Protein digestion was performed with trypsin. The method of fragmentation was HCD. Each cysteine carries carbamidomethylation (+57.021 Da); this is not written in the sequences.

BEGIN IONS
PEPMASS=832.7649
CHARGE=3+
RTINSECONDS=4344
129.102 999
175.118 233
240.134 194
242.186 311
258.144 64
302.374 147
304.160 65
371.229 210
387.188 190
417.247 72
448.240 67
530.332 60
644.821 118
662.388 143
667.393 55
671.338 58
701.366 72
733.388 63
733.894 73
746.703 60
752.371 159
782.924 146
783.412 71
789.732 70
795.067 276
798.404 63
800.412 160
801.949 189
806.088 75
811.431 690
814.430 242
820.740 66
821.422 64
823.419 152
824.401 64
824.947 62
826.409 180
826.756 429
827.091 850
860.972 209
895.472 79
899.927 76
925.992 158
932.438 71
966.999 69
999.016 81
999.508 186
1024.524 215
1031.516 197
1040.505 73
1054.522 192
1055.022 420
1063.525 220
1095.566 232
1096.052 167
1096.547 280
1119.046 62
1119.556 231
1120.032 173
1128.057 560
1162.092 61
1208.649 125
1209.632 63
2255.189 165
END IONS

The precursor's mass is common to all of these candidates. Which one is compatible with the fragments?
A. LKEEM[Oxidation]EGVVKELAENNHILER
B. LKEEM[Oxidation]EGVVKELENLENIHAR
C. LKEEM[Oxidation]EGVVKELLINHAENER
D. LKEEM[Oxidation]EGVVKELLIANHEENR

Result: A, LKEEM[Oxidation]EGVVKELAENNHILER. b and y ions with a match: 23 for A, 15 for B, 16 for C and 15 for D.

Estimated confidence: almost certain
Fragment annotation:
175.118	y1 +R
304.160	y2 +E
417.247	y3 +L
530.332	y4 +I
667.393	y5 +H
895.472	y7 +NN
448.240	y7^2
1024.524	y8 +E
1095.566	y9 +A
1208.649	y10 +L
733.388	y12^2 +KE
782.924	y13^2 +V
860.972	y15^2 +GV
999.016	y17^2 +M[Oxidation]E
1063.525	y18^2 +E
1128.057	y19^2 +E
752.371	y19^3
795.067	y20^3 +K
242.186	b2 +LK
371.229	b3 +E
932.438	b8
1031.516	b9 +V
644.821	b11^2 +KE
701.366	b12^2 +L
1040.505	b18^2
1054.522	y18-H2O^2
1055.022	y18-NH3^2
1096.052	y19-CH4SO^2
1119.046	y19-H2O^2
1119.556	y19-NH3^2
811.431	precursor-CH4SO^3
826.756	precursor-H2O^3
827.091	precursor-NH3^3
240.134	KE-H2O internal
258.144	KE internal
387.188	KEE internal
733.894	y12^2 M+1
999.508	y17^2 M+1
1096.547	y19-CH4SO^2 M+1